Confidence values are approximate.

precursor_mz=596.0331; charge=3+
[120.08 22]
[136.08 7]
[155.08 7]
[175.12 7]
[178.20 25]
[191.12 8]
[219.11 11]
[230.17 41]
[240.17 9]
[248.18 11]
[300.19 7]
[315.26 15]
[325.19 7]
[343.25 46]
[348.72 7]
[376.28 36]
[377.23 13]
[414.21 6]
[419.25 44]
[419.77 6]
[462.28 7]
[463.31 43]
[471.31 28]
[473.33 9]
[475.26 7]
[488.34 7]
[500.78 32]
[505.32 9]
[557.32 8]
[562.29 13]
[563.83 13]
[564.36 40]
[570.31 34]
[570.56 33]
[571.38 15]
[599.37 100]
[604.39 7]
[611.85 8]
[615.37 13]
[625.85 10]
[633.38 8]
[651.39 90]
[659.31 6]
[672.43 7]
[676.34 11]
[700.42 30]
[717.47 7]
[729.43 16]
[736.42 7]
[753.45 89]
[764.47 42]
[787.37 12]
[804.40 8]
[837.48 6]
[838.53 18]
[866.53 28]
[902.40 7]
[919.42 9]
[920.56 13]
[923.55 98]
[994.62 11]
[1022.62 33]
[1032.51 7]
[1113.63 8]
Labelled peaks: 376.28 = y1, 463.31 = y2, 564.36 = y3, 651.39 = y4, 764.47 = y5, 920.56 = y7, 343.25 = b1, 471.31 = b2, 599.37 = b3, 753.45 = b5, 866.53 = b6, 923.55 = b7, 1022.62 = b8, 633.38 = y4-H2O, 736.42 = b5-NH3, 315.26 = a1, 571.38 = a3, 838.53 = a6, 994.62 = a8, 155.08 = int PG, 300.19 = int VIS, 325.19 = int PGIG, 230.17 = tag ion
Peptide: [TMT6plex]-IQQPGIGVISTSK[TMT6plex] 0.99
Formula: C74[13C]8H142N18[15N]2O23; Explained intensity: 61%; Bond coverage: 11 of 12; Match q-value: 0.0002; Neutral mass: 1785.077 Da; Residues the ladder does not order: P4-G5

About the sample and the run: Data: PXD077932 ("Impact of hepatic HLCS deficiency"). The sample under study is from Mus musculus. Experimental condition: run type: fraction series; material: liver; genotype: Hlcs floxed; time: 24 h fasted; tmt mix: eGFP-injected control and iCre-injected Hlcs liver knockout; fraction: 10. Protein cleavage by trypsin. Spectra from Orbitrap Fusion Lumos, fragmentation method HCD.